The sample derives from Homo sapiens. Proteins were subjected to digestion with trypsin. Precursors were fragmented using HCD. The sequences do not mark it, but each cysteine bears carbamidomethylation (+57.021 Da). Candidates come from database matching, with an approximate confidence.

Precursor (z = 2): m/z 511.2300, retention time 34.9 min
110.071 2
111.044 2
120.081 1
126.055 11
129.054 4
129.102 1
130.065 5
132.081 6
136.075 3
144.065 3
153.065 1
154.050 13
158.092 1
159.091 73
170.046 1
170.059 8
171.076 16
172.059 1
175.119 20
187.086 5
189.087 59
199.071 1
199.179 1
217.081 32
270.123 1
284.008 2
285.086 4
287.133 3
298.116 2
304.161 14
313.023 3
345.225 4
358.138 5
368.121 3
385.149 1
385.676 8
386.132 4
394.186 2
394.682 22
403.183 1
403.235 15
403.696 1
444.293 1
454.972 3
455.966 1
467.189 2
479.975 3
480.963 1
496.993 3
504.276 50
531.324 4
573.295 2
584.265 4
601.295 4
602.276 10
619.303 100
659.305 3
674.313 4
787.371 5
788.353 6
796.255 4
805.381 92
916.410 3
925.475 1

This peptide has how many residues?
Residue count: 8.

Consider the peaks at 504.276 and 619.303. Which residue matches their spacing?
The difference is 115.027, which corresponds to asparagine (N) with deamidation, residue mass 115.027.

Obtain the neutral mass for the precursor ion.
(m/z − 1.00728) × 2 = 1020.445 Da.

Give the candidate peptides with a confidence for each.
SEWN[Deamidated]TVER (99%)

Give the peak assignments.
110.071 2 unassigned
111.044 2 unassigned
120.081 1 unassigned
126.055 11 unassigned
129.054 4 unassigned
129.102 1 unassigned
130.065 5 unassigned
132.081 6 unassigned
136.075 3 unassigned
144.065 3 unassigned
153.065 1 unassigned
154.050 13 unassigned
158.092 1 y1-NH3
159.091 73 W immonium
170.046 1 unassigned
170.059 8 unassigned
171.076 16 unassigned
172.059 1 unassigned
175.119 20 y1
187.086 5 unassigned
189.087 59 a2
199.071 1 b2-H2O
199.179 1 unassigned
217.081 32 b2
270.123 1 unassigned
284.008 2 unassigned
285.086 4 unassigned
287.133 3 y2-NH3
298.116 2 unassigned
304.161 14 y2
313.023 3 unassigned
345.225 4 unassigned
358.138 5 unassigned
368.121 3 unassigned
385.149 1 b3-H2O
385.676 8 unassigned
386.132 4 unassigned
394.186 2 y6-H2O++
394.682 22 y6-NH3++
403.183 1 unassigned
403.235 15 unassigned
403.696 1 unassigned
444.293 1 unassigned
454.972 3 unassigned
455.966 1 unassigned
467.189 2 unassigned
479.975 3 unassigned
480.963 1 unassigned
496.993 3 unassigned
504.276 50 y4
531.324 4 unassigned
573.295 2 unassigned
584.265 4 unassigned
601.295 4 y5-H2O
602.276 10 y5-NH3
619.303 100 y5
659.305 3 unassigned
674.313 4 unassigned
787.371 5 y6-H2O
788.353 6 y6-NH3
796.255 4 unassigned
805.381 92 y6
916.410 3 y7-H2O
925.475 1 unassigned

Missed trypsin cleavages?
None.

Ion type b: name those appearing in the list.
b2.

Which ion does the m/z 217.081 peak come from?
m/z: 217.081 | Ion: b2 | Description: the first 2 residues (SE), charge 1+